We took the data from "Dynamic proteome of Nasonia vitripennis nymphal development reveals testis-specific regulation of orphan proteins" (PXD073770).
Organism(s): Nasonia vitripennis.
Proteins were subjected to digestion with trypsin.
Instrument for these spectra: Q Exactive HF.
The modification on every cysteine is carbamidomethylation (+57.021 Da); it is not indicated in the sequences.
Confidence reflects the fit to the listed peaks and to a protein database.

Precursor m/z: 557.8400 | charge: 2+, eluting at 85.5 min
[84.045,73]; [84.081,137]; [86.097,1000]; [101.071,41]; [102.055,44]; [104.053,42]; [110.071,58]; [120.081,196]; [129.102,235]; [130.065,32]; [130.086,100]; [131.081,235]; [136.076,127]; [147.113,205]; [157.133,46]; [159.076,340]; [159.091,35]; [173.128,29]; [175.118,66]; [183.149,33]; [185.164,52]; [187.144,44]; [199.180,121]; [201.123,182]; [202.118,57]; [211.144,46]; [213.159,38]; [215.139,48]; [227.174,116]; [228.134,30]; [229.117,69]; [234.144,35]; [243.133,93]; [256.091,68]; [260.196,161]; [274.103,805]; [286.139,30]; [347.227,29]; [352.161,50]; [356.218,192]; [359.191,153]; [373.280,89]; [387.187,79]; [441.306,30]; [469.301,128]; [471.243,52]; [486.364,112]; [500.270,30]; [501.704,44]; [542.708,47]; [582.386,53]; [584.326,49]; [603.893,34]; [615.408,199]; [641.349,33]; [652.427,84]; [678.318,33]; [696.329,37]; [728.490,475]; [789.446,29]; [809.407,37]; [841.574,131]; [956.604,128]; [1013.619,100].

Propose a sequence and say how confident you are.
{"TGDIIELLLK": "99%"}

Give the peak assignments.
[(84.045, "Imm-E-H2O"), (84.081, "Imm-K-NH3"), (86.097, "Imm-L/I"), (102.055, "Imm-E"), (129.102, "y1-H2O+"), (130.086, "y1-NH3+"), (131.081, "a2+"), (147.113, "y1+"), (159.076, "b2+"), (199.180, "int. II-CO"), (201.123, "int. DI-CO"), (215.139, "int. IE-CO"), (227.174, "int. II"), (229.117, "int. DI"), (243.133, "int. IE"), (256.091, "b3-H2O+"), (260.196, "y2+"), (274.103, "b3+"), (286.139, "int. GDI"), (356.218, "int. IIE"), (359.191, "a4+"), (373.280, "y3+"), (387.187, "b4+"), (469.301, "int. IIEL"), (471.243, "int. DIIE"), (486.364, "y4+"), (500.270, "b5+"), (615.408, "y5+"), (728.490, "y6+"), (841.574, "y7+"), (956.604, "y8+"), (1013.619, "y9+")]

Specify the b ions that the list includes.
b2, b3, b4 and b5.

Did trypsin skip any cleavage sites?
No missed sites.